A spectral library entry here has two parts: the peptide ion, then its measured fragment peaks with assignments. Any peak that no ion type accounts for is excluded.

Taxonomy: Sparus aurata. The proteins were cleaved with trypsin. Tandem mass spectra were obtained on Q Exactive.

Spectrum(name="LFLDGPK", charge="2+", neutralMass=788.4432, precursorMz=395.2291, mass=[70.066, 86.097, 120.081, 233.165, 301.187, 416.212, 529.296], intensity=[25, 100, 77, 21, 33, 13, 17], assignment=["P immonium", "L/I immonium", "F immonium", "a_2+", "y_3+", "y_4+", "y_5+"])
ID confidence: 95%

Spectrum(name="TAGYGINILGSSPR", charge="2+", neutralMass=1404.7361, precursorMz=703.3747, mass=[136.076, 145.097, 173.092, 228.134, 230.113, 272.171, 503.255, 616.341, 729.421, 843.468, 956.543, 1013.574, 1233.650], intensity=[49, 52, 29, 23, 46, 23, 63, 87, 31, 100, 27, 60, 24], assignment=["Y immonium", "a_2+", "b_2+", "internal IN", "b_3+", "y_2+", "y_5+", "y_6+", "y_7+", "y_8+", "y_9+", "y_10+", "y_12+"])
ID confidence: 99%

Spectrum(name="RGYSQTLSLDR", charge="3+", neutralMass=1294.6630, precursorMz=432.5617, mass=[101.071, 136.076, 175.119, 273.119, 290.145, 377.192, 403.229, 446.215, 464.226, 490.261, 592.283, 603.344], intensity=[24, 19, 100, 29, 16, 31, 18, 22, 18, 85, 35, 37], assignment=["Q immonium", "Y immonium", "y_1+", "y_2-NH3+", "y_2+", "b_3+", "y_3+", "b_4-H2O+", "b_4+", "y_4+", "b_5+", "y_5+"])
ID confidence: 99%

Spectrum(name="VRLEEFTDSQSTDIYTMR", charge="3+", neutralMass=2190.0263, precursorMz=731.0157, mass=[175.118, 229.118, 256.175, 407.205, 498.302, 570.268, 627.344, 683.353, 746.420, 774.414, 798.381, 899.426, 986.458, 990.486], intensity=[26, 20, 25, 22, 28, 84, 48, 61, 28, 55, 38, 56, 100, 88], assignment=["y_1+", "internal DI", "b_2+", "y_3+", "b_4+", "y_4+", "b_5+", "y_5+", "a_6+", "b_6+", "y_6+", "y_7+", "y_8+", "b_8+"])
ID confidence: 99%